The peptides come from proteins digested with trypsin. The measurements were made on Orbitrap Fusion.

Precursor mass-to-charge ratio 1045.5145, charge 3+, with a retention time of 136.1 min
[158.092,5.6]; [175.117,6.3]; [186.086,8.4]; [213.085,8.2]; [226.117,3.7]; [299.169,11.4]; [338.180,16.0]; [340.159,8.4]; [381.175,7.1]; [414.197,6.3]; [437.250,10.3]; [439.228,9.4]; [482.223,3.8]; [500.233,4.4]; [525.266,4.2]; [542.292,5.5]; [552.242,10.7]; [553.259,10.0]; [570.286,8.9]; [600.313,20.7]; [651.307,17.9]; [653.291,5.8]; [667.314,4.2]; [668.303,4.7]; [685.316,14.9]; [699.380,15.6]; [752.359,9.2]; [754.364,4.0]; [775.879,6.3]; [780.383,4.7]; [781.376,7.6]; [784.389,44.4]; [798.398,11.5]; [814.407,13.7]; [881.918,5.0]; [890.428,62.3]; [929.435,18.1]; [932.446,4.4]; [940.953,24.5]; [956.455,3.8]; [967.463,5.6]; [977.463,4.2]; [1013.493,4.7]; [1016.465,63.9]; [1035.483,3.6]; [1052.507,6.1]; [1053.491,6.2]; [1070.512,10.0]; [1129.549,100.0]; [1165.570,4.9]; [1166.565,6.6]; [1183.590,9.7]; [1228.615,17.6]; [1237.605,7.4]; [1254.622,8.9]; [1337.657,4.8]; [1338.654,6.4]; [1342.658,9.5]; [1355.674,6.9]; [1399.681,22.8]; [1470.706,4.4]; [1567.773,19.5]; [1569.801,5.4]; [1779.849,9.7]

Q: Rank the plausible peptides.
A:
1. NALDGVDINTGIATPDPAGNVLSDDVYVYR, almost certain

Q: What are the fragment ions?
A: 175.117 y1; 338.180 y2; 437.250 y3; 600.313 y4; 699.380 y5; 814.407 y6; 929.435 y7; 1016.465 y8; 1129.549 y9; 1228.615 y10; 1342.658 y11; 1399.681 y12; 1470.706 y13; 784.389 y14++; 1779.849 y16; 890.428 y16++; 940.953 y17++; 186.086 b2; 299.169 b3; 414.197 b4; 570.286 b6; 685.316 b7; 798.398 b8; 1013.493 b10; 1070.512 b11; 1183.590 b12; 1254.622 b13; 1355.674 b14; 775.879 y14-NH3++; 881.918 y16-NH3++; 932.446 y17-NH3++; 967.463 y18-H2O++; 553.259 b6-NH3; 780.383 b8-H2O; 781.376 b8-NH3; 1052.507 b11-H2O; 1053.491 b11-NH3; 1165.570 b12-H2O; 1166.565 b12-NH3; 1237.605 b13-NH3; 1337.657 b14-H2O; 1338.654 b14-NH3; 158.092 a2; 542.292 a6; 1567.773 precursor++; 213.085 internal PD; 226.117 internal PAG; 340.159 internal PAGN; 381.175 internal PDPA; 439.228 internal PAGNV; 525.266 internal VYVY; 552.242 internal PDPAGN